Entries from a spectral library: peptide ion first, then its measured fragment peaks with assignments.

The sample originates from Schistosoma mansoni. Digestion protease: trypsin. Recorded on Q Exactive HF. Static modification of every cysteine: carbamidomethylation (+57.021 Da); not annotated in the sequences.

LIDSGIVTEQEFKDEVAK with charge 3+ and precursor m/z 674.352
#1 '143.1162','6' = internal GI-CO
#2 '147.1121','16' = y1
#3 '159.0759','4'
#4 '171.1126','3' = internal GI
#5 '175.1187','13'
#6 '185.0551','10'
#7 '197.1285','4'
#8 '199.1800','100' = a2
#9 '201.1230','5' = y2-NH3
#10 '202.0819','3'
#11 '215.1388','4'
#12 '217.0824','4'
#13 '218.1494','18' = y2
#14 '227.1750','20' = b2
#15 '229.1179','3' = internal ID
#16 '230.0768','4'
#17 '234.1231','12'
#18 '240.1338','4' = internal SGI-H2O
#19 '242.0767','24' = internal DSG-H2O
#20 '258.1079','3' = internal EQ
#21 '258.1446','12' = internal SGI
#22 '260.0874','18' = internal DSG
#23 '260.1956','3'
#24 '273.1190','3'
#25 '312.1756','4'
#26 '318.0899','3'
#27 '327.1657','5'
#28 '342.2019','3' = b3
#29 '345.1763','25'
#30 '353.2181','4'
#31 '373.1711','23' = internal KDE
#32 '399.0919','3'
#33 '399.1171','6'
#34 '399.1454','6'
#35 '399.1826','5'
#36 '399.2242','4'
#37 '399.3197','5'
#38 '446.2587','7' = y4
#39 '467.2247','3'
#40 '472.2393','6' = internal KDEV
#41 '539.3062','4'
#42 '561.2878','10' = y5
#43 '610.3395','4'
#44 '623.3545','5'
#45 '707.3927','84'
#46 '714.6559','4'
#47 '836.4475','29' = y7
#48 '854.4531','40'
#49 '965.4967','18' = y8
#50 '969.4896','16'
#51 '1070.5286','41'
#52 '1076.5195','5' = y9-NH3
#53 '1079.3491','4'
#54 '1093.5480','25' = y9
#55 '1106.4875','7'
#56 '1222.5923','26' = y10
#57 '1223.6104','7'
#58 '1323.6448','71' = y11
#59 '1422.7102','39' = y12
#60 '1469.0883','6'
#61 '1596.3590','14'
#62 '1596.5670','32'
#63 '1596.8412','16'
#64 '1597.2668','10'
How sure: 0.99

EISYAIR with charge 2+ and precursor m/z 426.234
#1 '102.0553','3' = a1
#2 '110.0713','4'
#3 '120.0808','6'
#4 '129.0659','7'
#5 '129.1021','9'
#6 '130.0859','2'
#7 '136.0754','21' = Y immonium
#8 '147.1125','3'
#9 '157.1329','2' = internal AI-CO
#10 '158.0919','3' = y1-NH3
#11 '159.0758','2'
#12 '170.1171','2'
#13 '175.1186','19' = y1
#14 '185.1281','2' = internal AI
#15 '187.1073','2'
#16 '193.0967','2'
#17 '197.1282','24'
#18 '199.1803','2'
#19 '205.0968','2'
#20 '215.1384','30' = a2
#21 '223.1071','17' = internal SY-CO
#22 '223.1542','2'
#23 '225.1225','4' = b2-H2O
#24 '243.1337','3' = b2
#25 '251.1022','4' = internal SY
#26 '271.1760','4' = y2-NH3
#27 '288.2023','11' = y2
#28 '312.1551','5' = b3-H2O
#29 '322.1386','6' = internal SYA
#30 '342.2133','2' = y3-NH3
#31 '359.2393','46' = y3
#32 '429.2125','3'
#33 '457.2078','2'
#34 '522.3021','22' = y4
#35 '591.3217','2' = y5-H2O
#36 '605.2869','2'
#37 '609.3344','100' = y5
#38 '626.3150','3'
#39 '694.3556','1'
#40 '719.3737','2'
#41 '722.4241','1' = y6
#42 '753.3288','1'
How sure: 0.99